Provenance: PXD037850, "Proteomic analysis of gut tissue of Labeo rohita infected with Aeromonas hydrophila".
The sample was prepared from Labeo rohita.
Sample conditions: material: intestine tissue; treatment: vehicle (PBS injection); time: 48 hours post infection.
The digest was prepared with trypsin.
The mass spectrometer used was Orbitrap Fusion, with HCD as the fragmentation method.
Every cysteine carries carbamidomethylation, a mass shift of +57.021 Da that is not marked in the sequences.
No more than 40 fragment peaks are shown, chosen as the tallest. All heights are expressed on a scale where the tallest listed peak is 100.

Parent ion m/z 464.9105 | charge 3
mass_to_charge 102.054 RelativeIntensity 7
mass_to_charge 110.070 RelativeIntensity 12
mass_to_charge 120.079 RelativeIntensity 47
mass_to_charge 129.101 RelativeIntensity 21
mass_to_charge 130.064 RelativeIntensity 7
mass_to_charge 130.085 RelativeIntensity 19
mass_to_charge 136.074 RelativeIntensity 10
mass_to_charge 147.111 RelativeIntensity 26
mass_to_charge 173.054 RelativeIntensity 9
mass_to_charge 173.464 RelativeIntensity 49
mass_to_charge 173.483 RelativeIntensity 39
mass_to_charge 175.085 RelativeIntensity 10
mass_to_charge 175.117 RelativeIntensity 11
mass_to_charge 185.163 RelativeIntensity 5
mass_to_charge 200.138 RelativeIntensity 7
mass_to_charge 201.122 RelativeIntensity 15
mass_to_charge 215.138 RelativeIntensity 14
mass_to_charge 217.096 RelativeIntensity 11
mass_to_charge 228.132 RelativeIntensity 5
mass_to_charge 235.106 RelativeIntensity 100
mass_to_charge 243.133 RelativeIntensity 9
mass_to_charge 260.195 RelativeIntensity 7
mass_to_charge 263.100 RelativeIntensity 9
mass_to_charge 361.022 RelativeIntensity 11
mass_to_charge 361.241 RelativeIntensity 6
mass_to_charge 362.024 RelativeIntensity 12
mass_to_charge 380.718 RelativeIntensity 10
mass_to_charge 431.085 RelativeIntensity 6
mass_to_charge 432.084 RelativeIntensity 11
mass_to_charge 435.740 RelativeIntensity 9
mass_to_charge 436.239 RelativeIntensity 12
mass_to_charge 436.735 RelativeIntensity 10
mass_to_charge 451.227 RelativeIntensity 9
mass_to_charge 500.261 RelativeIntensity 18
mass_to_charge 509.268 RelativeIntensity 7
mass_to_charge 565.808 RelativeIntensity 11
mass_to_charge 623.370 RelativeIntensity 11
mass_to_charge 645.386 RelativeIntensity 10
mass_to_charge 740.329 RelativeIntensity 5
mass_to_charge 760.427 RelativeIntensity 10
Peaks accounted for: y1 +K 147.111, y2 +L 260.195, y3 +T 361.241, y5 +YV 623.370, y6 +H 760.427, y6^2 380.718, y8^2 +EQ 509.268, y9^2 +I 565.808, b2 +DF 263.100, y1-H2O 129.101, y1-NH3 130.085, y7-H2O^2 435.740, y8-H2O^2 500.261, a2 235.106, int. VT 201.122, int. TL 215.138, int. IE 243.133, imm E 102.054, imm H 110.070, imm F 120.079, imm Y 136.074
ID: DFIEQHYVTLK - 99%
PTMs: none | Formula: C65H97N15O19 | Calculated monoisotopic mass: 1391.7085 Da | Source protein: NADH dehydrogenase [ubiquinone] 1 alpha subcomplex subunit 2 (H4Q32_018993, A0ABQ8LKW0) | Location: 35-45 | Neutral mass: 1391.710 Da